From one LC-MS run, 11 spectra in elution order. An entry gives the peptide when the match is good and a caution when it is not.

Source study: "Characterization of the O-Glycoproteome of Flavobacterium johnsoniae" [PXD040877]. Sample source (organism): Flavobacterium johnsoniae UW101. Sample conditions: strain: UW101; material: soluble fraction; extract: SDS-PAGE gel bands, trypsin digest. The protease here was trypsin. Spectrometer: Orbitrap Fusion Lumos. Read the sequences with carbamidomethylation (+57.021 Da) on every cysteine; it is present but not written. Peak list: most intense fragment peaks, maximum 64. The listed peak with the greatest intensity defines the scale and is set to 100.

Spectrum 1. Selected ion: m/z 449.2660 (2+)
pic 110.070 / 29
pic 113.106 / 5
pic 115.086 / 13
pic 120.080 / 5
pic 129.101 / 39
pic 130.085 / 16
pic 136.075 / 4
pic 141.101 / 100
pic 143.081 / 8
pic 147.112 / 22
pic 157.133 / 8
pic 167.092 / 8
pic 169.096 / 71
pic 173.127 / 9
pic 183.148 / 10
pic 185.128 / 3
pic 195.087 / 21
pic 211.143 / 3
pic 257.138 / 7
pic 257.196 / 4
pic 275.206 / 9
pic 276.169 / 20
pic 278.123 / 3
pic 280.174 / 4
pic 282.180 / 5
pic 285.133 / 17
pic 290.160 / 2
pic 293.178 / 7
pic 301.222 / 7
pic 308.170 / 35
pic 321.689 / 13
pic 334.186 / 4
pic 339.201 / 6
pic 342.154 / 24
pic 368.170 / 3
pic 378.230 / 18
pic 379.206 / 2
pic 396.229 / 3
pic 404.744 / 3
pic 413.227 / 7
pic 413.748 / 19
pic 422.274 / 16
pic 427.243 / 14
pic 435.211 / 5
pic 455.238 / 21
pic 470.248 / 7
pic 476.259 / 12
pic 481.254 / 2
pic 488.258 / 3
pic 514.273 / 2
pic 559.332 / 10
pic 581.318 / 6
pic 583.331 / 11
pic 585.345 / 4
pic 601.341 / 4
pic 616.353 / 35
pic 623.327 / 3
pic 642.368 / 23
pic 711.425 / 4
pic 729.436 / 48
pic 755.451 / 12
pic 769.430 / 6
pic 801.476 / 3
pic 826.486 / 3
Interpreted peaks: no ion series assigned
Proposed peptides: unassigned
Neutral mass: 896.517 Da

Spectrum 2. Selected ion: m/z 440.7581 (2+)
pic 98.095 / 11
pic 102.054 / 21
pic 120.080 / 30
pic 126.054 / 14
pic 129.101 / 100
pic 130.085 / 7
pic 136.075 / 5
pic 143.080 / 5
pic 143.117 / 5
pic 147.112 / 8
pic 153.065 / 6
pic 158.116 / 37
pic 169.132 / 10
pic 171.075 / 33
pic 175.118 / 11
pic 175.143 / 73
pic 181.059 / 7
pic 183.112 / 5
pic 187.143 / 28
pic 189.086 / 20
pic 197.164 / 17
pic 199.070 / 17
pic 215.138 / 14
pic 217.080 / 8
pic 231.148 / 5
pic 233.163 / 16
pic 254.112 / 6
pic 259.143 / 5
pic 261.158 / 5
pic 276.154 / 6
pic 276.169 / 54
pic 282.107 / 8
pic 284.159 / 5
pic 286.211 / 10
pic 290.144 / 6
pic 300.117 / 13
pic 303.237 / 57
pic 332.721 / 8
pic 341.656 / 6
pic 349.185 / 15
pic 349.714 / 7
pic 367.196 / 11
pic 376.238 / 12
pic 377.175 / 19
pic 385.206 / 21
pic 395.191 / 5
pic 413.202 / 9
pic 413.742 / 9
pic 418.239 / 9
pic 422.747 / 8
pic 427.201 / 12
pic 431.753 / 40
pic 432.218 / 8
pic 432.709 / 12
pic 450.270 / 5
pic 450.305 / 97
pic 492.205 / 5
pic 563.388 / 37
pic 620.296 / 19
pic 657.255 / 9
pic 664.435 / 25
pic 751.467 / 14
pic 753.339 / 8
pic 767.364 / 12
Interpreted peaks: y1-H2O 129.101 | y3 450.305 | y2 303.237 | p-H2O++ 431.753 | y4 563.388 | Imm-F 120.080 | y5 664.435 | a1 102.054 | a2 189.086 | b2-H2O 199.070 | y6 751.467 | b3-H2O 300.117 | y6++ 376.238 | y2-NH3 286.211 | b4-H2O 413.202 | y5++ 332.721 | b2 217.080 | y1 147.112 | y1-NH3 130.085
Proposed peptides:
1) ESTIFK[Dimethyl]K, probability 85%
PTMs: dimethylation on K6
Molecular formula: C41H69N9O12
Neutral mass: 879.502 Da
Order not shown by the fragments: none

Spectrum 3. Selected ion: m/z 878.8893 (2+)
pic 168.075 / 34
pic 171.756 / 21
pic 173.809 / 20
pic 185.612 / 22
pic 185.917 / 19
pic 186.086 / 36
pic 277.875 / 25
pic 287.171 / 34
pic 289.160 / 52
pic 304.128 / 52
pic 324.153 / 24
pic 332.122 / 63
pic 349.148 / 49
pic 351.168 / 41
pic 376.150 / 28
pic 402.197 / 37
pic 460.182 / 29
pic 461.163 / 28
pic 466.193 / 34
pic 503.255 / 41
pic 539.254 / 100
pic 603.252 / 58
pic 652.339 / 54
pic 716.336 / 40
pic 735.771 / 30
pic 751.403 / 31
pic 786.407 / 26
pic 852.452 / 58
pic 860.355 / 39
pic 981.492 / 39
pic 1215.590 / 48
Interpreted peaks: y5-CH4SO 539.254 | b3-NH3 332.122 | y8-CH4SO 852.452 | y5 603.252 | y6-CH4SO 652.339 | b3 349.148 | y11-CH4SO 1215.590 | y3 351.168 | y6 716.336 | y9-CH4SO 981.492 | y4-CH4SO 402.197 | b2 186.086 | y4 466.193 | b2-H2O 168.075 | y3-CH4SO 287.171 | y7-CH4SO 751.403 | b4-H2O 460.182 | b4-NH3 461.163
Proposed peptides:
1) QGYESFETVLHN[Deamidated]GM[Oxidation]K, probability 90%
PTMs: deamidation on N12 and oxidation on M14
Molecular formula: C76H113N19O27S
Neutral mass: 1755.764 Da
Order not shown by the fragments: Q1-G2, E4-V9, G13-K15

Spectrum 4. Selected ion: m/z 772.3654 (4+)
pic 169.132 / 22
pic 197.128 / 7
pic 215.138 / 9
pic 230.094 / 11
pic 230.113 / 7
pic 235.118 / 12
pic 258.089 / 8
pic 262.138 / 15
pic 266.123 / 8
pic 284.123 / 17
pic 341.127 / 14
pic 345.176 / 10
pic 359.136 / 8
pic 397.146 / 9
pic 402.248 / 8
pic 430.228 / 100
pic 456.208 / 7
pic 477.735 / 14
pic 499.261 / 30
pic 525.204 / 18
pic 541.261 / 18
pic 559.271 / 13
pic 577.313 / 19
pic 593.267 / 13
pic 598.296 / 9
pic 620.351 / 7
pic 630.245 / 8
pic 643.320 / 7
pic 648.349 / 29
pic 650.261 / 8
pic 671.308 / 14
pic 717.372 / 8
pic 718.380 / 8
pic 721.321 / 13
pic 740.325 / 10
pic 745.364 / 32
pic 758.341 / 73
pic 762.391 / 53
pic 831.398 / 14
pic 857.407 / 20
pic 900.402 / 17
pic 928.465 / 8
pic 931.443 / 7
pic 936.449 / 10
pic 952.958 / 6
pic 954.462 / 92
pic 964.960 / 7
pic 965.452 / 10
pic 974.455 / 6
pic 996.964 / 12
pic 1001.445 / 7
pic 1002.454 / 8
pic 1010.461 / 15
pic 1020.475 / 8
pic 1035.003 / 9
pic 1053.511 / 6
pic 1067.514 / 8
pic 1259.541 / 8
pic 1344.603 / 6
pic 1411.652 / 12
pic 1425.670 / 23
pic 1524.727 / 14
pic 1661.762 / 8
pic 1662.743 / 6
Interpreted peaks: b8++ 430.228 | y9 954.462 | y7 758.341 | b7 762.391 | b7-NH3 745.364 | y4 499.261 | b6 648.349 | y13 1425.670 | PV-CO internal 169.132 | y8 857.407 | b5 577.313 | b17++ 1010.461 | b14++ 831.398 | y9++ 477.735 | b13 1524.727 | PTC-H2O internal 341.127 | y6 671.308 | y15+++ 559.271 | PVSGDH internal 593.267 | b12 1411.652 | HP internal 235.118 | PC-CO internal 230.094 | y9-H2O 936.449 | y7-H2O 740.325 | y3-NH3 345.176 | SGDH internal 397.146 | PC internal 258.089 | b9-NH3 1002.454 | PTC internal 359.136 | PCYTQ internal 650.261 | HQ internal 266.123 | PV internal 197.128 | TQ internal 230.113 | a6 620.351 | PVSGD internal 456.208 | b17-H2O++ 1001.445 | y17++ 952.958
Proposed peptides:
1) [Delta:H(2)C(2)]-KGAFFANPCYTQIHPTCIPVSGDHQSK, probability 75%
Neutral mass: 3085.432 Da

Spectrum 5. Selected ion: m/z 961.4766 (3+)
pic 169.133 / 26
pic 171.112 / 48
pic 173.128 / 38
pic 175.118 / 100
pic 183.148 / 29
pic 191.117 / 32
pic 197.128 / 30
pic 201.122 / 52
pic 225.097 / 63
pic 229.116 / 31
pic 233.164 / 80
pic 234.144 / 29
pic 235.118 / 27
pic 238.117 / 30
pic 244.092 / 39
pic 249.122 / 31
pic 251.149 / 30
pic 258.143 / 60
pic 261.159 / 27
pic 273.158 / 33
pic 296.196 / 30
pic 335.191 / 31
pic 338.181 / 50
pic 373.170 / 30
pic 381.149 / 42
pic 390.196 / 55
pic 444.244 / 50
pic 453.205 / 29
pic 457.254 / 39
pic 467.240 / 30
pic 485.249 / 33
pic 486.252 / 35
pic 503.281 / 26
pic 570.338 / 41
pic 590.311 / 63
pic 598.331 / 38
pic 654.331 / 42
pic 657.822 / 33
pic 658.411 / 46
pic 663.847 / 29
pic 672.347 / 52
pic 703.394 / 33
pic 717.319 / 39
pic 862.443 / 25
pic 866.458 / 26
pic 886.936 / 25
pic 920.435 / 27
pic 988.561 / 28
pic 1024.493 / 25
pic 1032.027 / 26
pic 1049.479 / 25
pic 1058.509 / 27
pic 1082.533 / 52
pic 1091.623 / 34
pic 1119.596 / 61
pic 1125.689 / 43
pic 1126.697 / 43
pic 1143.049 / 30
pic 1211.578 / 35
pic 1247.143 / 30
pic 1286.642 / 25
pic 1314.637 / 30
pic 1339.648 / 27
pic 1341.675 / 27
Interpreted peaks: a2 233.164 | y5 590.311 | y2-H2O 258.143 | y3 390.196 | y9 1082.533 | LSH internal 338.181 | a5 570.338 | a4 457.254 | b5 598.331 | y10 1211.578 | y4-NH3 486.252 | b4 485.249 | y6 703.394 | b11++ 657.822 | y3-NH3 373.170 | b4-H2O 467.240 | b11 1314.637 | HSLD internal 453.205 | b2 261.159 | y7 866.458 | y4 503.281 | b7 862.443 | a11 1286.642
Proposed peptides:
1) FLSHITYHSLDIDKEESYLSLNEK isolated at M+1, probability 99%
PTMs: none
Molecular formula: C130H197N31O43
Neutral mass: 2881.408 Da (M+1 peak)
Order not shown by the fragments: F1-L2, S3-H4, T6-Y7, H8-D11, I12-K14, E16-S17, N22-K24

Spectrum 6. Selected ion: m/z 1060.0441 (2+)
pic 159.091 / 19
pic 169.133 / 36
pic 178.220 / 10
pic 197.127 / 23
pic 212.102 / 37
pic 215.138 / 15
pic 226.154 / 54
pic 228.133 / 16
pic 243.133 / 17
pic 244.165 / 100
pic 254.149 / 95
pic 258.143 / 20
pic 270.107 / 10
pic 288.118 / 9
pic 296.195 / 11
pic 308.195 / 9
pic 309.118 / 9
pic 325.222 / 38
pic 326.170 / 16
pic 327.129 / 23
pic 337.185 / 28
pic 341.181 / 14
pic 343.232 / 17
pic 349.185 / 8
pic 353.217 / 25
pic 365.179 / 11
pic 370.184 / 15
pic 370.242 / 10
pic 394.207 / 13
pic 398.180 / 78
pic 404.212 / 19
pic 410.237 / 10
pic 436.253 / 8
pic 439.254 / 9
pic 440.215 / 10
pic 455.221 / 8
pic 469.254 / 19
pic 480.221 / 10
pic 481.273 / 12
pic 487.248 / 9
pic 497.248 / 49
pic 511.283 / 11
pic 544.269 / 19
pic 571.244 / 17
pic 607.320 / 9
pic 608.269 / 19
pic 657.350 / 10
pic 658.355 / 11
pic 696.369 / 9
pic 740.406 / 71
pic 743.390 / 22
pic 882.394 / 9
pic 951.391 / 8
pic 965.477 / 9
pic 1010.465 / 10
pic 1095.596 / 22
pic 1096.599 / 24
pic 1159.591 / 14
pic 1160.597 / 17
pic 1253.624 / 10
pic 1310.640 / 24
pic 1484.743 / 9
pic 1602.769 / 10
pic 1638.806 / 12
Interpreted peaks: y2 244.165 | b3 254.149 | PNW internal 398.180 | y6 740.406 | a3 226.154 | PNWV internal 497.248 | y3-H2O 325.222 | b4 353.217 | y12 1310.640 | NDP internal 327.129 | Imm-W 159.091 | y3 343.232 | LGG internal 228.133 | y16 1638.806 | b5 481.273 | PVV internal 296.195 | y11 1253.624 | b8 696.369 | b7-H2O 607.320
Proposed peptides:
1) GPVVQGSALGGLNNDPNWVPK, probability 90%
PTMs: none
Molecular formula: C94H147N27O29
Neutral mass: 2118.074 Da
Peptide ends: one end was not made by the enzyme
Order not shown by the fragments: G1-V3, G6-A8, G11-D15, P16-W18, P20-K21

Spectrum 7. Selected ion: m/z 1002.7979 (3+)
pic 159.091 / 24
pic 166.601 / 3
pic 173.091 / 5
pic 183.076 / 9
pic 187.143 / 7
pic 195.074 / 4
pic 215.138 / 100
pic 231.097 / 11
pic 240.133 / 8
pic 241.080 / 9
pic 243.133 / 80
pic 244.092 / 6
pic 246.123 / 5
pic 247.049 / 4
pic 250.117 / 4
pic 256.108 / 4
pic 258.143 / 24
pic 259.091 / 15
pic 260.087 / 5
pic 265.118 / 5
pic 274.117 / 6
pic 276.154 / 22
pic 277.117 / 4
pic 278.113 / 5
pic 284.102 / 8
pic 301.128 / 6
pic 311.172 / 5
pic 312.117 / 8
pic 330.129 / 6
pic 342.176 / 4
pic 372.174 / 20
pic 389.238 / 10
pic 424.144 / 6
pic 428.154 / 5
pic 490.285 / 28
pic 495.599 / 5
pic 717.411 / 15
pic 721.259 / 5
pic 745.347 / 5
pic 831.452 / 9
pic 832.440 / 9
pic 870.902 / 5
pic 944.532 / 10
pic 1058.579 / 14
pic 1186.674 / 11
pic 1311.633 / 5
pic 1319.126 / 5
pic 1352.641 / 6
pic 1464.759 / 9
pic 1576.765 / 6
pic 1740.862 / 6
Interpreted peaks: a2 215.138 | b2 243.133 | y4 490.285 | Imm-W 159.091 | y2-H2O 258.143 | y2 276.154 | b3 372.174 | EE internal 259.091 | y6 717.411 | y9 1058.579 | EE-CO internal 231.097 | y10 1186.674 | y3 389.238 | y8 944.532 | y7 831.452 | EE-H2O internal 241.080 | y12 1464.759 | EEA-H2O internal 312.117 | y14 1740.862 | AN[Deamidated]G internal 244.092 | SW internal 274.117 | EEA internal 330.129 | WN internal 301.128 | y13-NH3 1576.765 | NY internal 278.113 | N[Deamidated]GS internal 260.087 | SW-CO internal 246.123 | YT internal 265.118 | NLN internal 342.176 | FE internal 277.117 | SW-H2O internal 256.108 | NY-CO internal 250.117
Proposed peptides:
1) IEEAN[Deamidated]GSWNYTFEYDKNLNNITIEK, probability 75%
2) IEEANGSWN[Deamidated]YTFEYDKNLNNITIEK, probability 15%
Neutral mass: 3005.372 Da

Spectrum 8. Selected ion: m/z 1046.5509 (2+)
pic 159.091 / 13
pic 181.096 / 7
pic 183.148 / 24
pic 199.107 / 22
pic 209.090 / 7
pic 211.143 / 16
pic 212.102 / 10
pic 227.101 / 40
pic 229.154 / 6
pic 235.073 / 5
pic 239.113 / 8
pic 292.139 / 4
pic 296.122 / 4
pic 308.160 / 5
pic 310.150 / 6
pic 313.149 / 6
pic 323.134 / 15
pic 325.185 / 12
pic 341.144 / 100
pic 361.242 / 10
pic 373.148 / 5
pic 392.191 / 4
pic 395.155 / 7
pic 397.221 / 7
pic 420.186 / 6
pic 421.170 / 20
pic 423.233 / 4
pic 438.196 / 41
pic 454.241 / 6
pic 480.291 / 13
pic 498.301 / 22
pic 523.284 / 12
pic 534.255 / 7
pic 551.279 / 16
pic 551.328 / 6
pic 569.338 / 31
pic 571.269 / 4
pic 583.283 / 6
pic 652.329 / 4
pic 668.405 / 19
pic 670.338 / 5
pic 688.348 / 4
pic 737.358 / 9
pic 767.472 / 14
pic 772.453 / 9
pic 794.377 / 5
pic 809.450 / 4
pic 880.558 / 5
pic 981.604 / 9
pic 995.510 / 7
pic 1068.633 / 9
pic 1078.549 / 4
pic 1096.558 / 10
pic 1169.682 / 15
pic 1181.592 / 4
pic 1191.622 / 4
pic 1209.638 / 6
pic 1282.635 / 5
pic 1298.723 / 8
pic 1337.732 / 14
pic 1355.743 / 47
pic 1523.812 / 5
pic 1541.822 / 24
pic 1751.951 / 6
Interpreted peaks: b3 341.144 | y13 1355.743 | b4 438.196 | b2 227.101 | y5 569.338 | PL-CO internal 183.148 | y14 1541.822 | y4 498.301 | a2 199.107 | b4-NH3 421.170 | y6 668.405 | b5 551.279 | PL internal 211.143 | y11 1169.682 | b3-H2O 323.134 | y7 767.472 | y13-H2O 1337.732 | y4-H2O 480.291 | Imm-W 159.091 | NPL internal 325.185 | a5 523.284 | y3 361.242 | NP internal 212.102 | y10 1068.633 | b6 737.358 | y9 981.604 | HT internal 239.113 | y12 1298.723 | b5-NH3 534.255 | PLW internal 397.221 | b2-H2O 209.090 | PLWG internal 454.241 | y16 1751.951 | y5-H2O 551.328 | PLWGE internal 583.283 | AHT internal 310.150 | a3 313.149 | b4-H2O 420.186 | y14-H2O 1523.812 | y8 880.558 | b7 794.377 | WGE internal 373.148 | AHTL internal 423.233 | AHT-H2O internal 292.139
Proposed peptides:
1) [Delta:H(2)C(2)]-EANPLWGETSTLVVAHTLK, probability 90%
PTMs: an acetaldehyde adduct on the N-terminus
Neutral mass: 2091.087 Da
Order not shown by the fragments: E1-A2, T17-K19

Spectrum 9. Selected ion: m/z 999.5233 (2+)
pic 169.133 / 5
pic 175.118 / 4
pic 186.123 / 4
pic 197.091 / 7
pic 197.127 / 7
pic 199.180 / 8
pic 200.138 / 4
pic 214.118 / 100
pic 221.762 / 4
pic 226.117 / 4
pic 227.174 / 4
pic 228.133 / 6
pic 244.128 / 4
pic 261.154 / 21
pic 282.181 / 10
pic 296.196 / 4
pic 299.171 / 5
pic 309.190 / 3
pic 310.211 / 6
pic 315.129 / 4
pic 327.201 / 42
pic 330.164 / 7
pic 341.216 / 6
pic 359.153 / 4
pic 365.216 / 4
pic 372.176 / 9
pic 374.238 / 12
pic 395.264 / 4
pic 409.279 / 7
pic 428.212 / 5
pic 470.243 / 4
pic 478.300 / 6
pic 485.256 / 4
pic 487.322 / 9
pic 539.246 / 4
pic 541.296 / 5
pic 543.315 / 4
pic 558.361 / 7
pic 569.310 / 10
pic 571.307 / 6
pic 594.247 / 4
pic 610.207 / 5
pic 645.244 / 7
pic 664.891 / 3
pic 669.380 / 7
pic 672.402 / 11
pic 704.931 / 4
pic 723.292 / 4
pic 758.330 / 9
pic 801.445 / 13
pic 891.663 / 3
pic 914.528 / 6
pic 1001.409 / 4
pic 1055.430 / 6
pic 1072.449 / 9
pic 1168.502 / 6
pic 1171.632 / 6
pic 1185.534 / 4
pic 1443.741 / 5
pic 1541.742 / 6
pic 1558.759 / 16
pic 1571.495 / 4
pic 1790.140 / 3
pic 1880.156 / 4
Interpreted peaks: b2 214.118 | b3 327.201 | y2 261.154 | y14 1558.759 | y7 801.445 | y3 374.238 | y6 672.402 | y4 487.322 | LL-CO internal 199.180 | b2-NH3 197.091 | y5 558.361 | y14-NH3 1541.742 | NLL internal 341.216 | y8 914.528 | NL internal 228.133 | y10 1171.632 | NAL internal 299.171 | y13 1443.741 | IENA internal 428.212 | NL-CO internal 200.138 | ENA internal 315.129 | a2 186.123 | y2-NH3 244.128 | TEQ internal 359.153 | LL internal 227.174 | b3-H2O 309.190
Proposed peptides:
1) VNLLN[Deamidated]GNTEQIENALINK, probability 90%
PTMs: deamidation on N5
Molecular formula: C85H144N24O31
Neutral mass: 1997.032 Da
Order not shown by the fragments: V1-N2, G6-T8, E9-Q10, N17-K18

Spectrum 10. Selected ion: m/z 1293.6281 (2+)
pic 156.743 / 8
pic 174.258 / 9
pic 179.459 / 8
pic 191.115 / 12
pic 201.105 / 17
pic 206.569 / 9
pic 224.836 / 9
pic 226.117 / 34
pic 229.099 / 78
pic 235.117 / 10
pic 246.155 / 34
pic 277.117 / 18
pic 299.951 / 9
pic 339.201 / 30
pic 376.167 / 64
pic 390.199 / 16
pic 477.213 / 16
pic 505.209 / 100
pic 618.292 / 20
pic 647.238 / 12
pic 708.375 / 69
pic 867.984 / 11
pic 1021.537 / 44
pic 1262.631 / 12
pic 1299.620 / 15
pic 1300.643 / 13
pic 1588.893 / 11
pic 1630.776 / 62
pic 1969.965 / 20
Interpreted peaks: b4 505.209 | b2 229.099 | y6 708.375 | b3 376.167 | y14 1630.776 | y9 1021.537 | y2 246.155 | PQ internal 226.117 | LPQ internal 339.201 | b5 618.292 | FE internal 277.117 | a2 201.105 | FEL internal 390.199 | a4 477.213 | y11 1299.620 | PH internal 235.117
Proposed peptides:
1) [Delta:H(2)C(2)]-MAFELPQLPYAYDALEPHIDAR, probability 40%
Neutral mass: 2585.242 Da

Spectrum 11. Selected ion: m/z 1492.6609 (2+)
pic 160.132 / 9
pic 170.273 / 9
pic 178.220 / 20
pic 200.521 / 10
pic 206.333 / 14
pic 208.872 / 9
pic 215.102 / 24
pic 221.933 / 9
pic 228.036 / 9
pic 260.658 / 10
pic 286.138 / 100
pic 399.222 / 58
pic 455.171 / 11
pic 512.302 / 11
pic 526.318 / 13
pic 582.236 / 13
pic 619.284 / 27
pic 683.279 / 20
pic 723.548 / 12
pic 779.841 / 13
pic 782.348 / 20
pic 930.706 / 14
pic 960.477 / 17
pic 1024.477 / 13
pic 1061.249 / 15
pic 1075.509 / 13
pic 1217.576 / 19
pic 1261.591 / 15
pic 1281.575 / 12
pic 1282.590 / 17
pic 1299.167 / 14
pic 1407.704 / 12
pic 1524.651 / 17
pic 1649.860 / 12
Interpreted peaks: b3 286.138 | b4 399.222 | y5-CH4SO 619.284 | b2 215.102 | y5 683.279 | y6 782.348 | y11-CH4SO 1217.576 | y8-CH4SO 960.477 | y13 1524.651 | y4 582.236 | y9-CH4SO 1075.509 | y8 1024.477 | y11 1281.575 | b5 512.302
Proposed peptides:
1) DVALLIDGEESWMQDAADELVTEMM[Oxidation]R isolated at M+1, probability 45%
2) DVALLIDGEESWMQDAADELVTEM[Oxidation]MR isolated at M+1, probability 40%
Too few site-determining ions to place the modification firmly.
Neutral mass: 2983.307 Da (M+1 peak)